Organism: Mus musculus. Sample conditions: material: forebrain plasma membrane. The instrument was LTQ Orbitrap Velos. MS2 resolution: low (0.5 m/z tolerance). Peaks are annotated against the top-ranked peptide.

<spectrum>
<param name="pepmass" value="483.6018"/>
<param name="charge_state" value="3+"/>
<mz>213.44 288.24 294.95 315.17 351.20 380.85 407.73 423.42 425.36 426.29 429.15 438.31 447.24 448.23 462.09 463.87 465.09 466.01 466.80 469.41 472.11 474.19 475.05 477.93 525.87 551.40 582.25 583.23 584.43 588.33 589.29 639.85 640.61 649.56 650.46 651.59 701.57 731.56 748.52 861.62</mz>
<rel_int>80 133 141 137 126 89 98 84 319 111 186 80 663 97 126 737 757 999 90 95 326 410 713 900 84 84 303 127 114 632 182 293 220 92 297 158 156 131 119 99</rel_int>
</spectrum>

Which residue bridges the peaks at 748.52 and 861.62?
Taking the difference yields 113.10, in agreement with leucine or isoleucine (L/I), residue mass 113.08.

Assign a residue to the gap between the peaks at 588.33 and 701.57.
Between the peaks lies a gap of 113.24, matching leucine or isoleucine (L/I), for which the residue mass is 113.08.

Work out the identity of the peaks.
294.95 [y4++], 351.20 [y5++], 465.09 [y7++], 477.93 [precursor-H2O+++], 551.40 [b6-H3PO4+], 588.33 [y4+], 589.29 [y4+ 13C], 650.46 [b7-H3PO4+], 651.59 [b7-H3PO4+ 13C], 701.57 [y5+], 748.52 [b7+], 861.62 [b8+]

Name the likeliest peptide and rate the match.
S[+79.9663]KAGPKVIWINR
Confidence in the match: 95%

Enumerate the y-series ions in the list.
y4, y5 and y7.